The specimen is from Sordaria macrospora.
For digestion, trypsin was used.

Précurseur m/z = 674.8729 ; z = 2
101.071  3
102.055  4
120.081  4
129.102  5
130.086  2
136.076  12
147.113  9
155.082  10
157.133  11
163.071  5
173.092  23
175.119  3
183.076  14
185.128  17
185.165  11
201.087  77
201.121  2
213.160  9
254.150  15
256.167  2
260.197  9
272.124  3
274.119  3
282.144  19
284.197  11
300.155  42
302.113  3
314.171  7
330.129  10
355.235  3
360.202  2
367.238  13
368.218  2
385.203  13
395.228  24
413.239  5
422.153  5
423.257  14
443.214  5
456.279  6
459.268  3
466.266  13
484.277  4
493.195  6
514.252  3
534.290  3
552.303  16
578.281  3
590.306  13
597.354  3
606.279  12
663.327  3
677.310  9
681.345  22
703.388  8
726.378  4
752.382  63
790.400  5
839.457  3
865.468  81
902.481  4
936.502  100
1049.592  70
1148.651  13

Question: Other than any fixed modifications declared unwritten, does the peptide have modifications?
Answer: No modifications to list.

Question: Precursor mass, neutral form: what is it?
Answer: 1347.731 Da; that is (m/z − 1.00728) times 2.

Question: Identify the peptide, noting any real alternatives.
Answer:
  EAVLALAEEYLK	0.99

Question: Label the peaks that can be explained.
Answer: a1 = 102.055, y1-H2O = 129.102, y1-NH3 = 130.086, Imm-Y = 136.076, y1 = 147.113, int LA-CO = 157.133, a2 = 173.092, b2-H2O = 183.076, int LA = 185.128, int VL-CO = 185.165, b2 = 201.087, int VL = 213.160, int ALA = 256.167, y2 = 260.197, b3-H2O = 282.144, int AVL = 284.197, b3 = 300.155, int LAE = 314.171, int AEE = 330.129, int AVLA = 355.235, b4-H2O = 395.228, b4 = 413.239, int EEY = 422.153, y3 = 423.257, int LAEE = 443.214, a5 = 456.279, b5-H2O = 466.266, b5 = 484.277, int AEEY = 493.195, y4-H2O = 534.290, y4 = 552.303, b6 = 597.354, y5 = 681.345, y6 = 752.382, y7 = 865.468, y8 = 936.502, y9 = 1049.592, y10 = 1148.651

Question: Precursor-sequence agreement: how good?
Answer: A theoretical m/z of 674.8716 puts the error at +2.0 ppm.

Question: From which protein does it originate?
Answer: NMDA receptor-regulated protein 1 (SMACR_03026, A0A8S8ZTY5), residues 339 to 350.